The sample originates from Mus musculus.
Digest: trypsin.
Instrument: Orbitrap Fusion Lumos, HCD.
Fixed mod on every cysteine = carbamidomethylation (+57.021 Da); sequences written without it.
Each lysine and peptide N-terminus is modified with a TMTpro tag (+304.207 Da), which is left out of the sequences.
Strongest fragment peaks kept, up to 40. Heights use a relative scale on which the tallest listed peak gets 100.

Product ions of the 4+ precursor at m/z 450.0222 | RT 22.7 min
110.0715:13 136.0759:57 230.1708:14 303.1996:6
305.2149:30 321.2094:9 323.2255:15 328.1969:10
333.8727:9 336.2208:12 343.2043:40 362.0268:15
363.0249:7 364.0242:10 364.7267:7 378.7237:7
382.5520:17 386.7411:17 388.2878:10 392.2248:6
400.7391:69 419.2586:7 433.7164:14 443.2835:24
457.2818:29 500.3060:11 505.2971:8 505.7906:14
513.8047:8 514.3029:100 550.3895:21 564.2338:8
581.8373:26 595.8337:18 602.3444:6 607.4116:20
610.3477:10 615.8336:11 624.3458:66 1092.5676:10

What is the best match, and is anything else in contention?
TRTHINYGVK
Posterior probability: 0.98

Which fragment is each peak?
110.0715 (imm H); 136.0759 (imm Y); 305.2149 (tag ion); 343.2043 (b6+++); 392.2248 (b4-NH3++); 400.7391 (b4++); 457.2818 (b5++); 505.2971 (b6-H2O++); 505.7906 (b6-NH3++); 514.3029 (b6++); 550.3895 (y2); 595.8337 (b7++); 607.4116 (y3); 615.8336 (b8-NH3++); 624.3458 (b8++)

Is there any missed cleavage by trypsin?
Missed cleavages: 1; C-terminal to R2.

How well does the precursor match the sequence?
+2.4 ppm, based on a calculated m/z of 450.0211.

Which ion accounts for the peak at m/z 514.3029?
m/z 514.3029 is identified as b6++, representing the first 6 residues (TRTHIN), charge 2+.

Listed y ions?
y2 and y3.